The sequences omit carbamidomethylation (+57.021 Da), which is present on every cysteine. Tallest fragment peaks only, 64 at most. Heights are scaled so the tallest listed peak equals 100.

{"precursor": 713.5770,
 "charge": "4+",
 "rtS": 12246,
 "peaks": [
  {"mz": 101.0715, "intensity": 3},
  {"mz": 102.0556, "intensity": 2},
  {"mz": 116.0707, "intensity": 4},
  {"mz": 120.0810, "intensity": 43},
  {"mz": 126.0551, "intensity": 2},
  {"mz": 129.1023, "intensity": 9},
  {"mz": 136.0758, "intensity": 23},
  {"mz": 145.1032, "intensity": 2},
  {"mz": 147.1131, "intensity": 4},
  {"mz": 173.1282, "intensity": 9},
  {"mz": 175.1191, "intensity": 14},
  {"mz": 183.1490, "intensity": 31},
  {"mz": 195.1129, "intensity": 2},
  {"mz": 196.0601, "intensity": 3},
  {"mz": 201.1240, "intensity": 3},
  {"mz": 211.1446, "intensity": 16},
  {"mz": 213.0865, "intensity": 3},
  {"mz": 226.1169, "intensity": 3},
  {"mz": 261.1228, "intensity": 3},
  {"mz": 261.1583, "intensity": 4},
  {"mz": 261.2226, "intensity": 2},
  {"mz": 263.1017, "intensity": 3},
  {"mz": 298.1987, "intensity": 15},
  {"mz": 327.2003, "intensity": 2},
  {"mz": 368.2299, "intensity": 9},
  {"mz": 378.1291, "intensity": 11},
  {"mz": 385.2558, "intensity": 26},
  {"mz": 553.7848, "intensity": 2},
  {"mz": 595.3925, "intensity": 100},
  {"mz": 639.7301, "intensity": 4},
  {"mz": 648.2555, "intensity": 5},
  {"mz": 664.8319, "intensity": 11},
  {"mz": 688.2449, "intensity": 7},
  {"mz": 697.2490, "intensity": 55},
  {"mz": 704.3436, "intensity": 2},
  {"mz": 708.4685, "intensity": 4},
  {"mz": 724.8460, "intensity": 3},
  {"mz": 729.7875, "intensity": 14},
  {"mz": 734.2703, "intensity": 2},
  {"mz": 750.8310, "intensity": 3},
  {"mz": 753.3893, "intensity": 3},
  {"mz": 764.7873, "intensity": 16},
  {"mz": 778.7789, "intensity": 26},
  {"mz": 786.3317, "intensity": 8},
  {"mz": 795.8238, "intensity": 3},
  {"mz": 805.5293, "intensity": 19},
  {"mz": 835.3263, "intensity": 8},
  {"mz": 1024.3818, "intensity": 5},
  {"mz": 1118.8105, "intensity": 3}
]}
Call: TVHRDS(+79.97)EEEDDYLFDDPLPIPLR
Confidence: highly likely
PTMs: phosphorylation on S6
Chemical formula: C122H184N31O46P
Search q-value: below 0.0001
Source protein: Protein artemis (DCLRE1C, Q96SD1)
Residues: 380-402
Neutral mass: 2850.279 Da
Fragment ions:
imm E	102.0556
imm F	120.0810
imm Y	136.0758
a2	173.1282
y1	175.1191
internal-PL-CO	183.1490
b2	201.1240
internal-PL	211.1446
internal-DP	213.0865
internal-LF	261.1583
internal-FD	263.1017
y5++	298.1987
y3-NH3	368.2299
internal-FDD	378.1291
y3	385.2558
y5	595.3925
b10++	639.7301
b11-H3PO4++	648.2555
b11-H2O++	688.2449
b11++	697.2490
y6	708.4685
b12-H3PO4++	729.7875
b12++	778.7789
b13-H3PO4++	786.3317
y7	805.5293
b13++	835.3263

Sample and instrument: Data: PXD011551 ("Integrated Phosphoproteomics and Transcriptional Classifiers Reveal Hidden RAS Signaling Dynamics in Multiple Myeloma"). Sample origin: Homo sapiens. Recorded for this sample: health: multiple myeloma; strain: MM.1S; extract: phosphopeptide enrichment (Fe3+-IMAC). The peptides come from proteins digested with trypsin. How were the spectra acquired? On Q Exactive Plus, using HCD.